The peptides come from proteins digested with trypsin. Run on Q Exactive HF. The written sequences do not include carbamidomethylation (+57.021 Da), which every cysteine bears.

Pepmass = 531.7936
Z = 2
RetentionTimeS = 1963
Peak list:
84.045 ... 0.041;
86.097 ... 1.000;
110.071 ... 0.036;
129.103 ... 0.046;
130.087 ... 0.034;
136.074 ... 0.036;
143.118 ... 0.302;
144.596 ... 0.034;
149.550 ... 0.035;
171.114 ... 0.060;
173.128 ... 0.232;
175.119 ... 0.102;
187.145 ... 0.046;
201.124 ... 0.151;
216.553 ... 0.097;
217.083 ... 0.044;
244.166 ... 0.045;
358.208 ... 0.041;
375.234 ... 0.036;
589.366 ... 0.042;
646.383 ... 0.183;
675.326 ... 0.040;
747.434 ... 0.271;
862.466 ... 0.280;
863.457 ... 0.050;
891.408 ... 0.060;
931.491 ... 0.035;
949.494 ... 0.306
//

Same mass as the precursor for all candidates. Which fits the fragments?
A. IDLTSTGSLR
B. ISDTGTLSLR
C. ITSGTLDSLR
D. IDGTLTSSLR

Option B: ISDTGTLSLR. For the b and y ions, the match counts are 3 for A, 8 for B, 3 for C and 3 for D.

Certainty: 0.99
Explained peaks: 175.12 = y1, 375.23 = y3, 589.37 = y5, 646.38 = y6, 747.43 = y7, 862.47 = y8, 949.49 = y9, 201.12 = b2, 358.21 = y3-17, 931.49 = y9-18, 173.13 = a2, 217.08 = int. DT, 86.10 = imm L/I